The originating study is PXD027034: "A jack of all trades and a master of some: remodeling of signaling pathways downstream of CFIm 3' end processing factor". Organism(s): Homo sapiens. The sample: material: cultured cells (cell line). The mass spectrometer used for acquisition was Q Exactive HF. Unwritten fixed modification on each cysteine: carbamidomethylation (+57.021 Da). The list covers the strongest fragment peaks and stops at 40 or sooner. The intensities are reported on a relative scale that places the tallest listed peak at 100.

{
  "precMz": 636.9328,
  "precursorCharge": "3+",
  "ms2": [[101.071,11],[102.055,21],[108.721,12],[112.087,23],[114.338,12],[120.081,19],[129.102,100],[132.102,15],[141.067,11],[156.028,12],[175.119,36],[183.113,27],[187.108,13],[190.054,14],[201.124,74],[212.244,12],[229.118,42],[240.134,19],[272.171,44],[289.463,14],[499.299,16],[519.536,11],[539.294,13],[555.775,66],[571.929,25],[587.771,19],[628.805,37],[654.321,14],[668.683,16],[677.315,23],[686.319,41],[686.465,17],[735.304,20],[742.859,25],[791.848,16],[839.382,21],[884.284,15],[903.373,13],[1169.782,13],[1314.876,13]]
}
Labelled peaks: none
Putative IDs: unassigned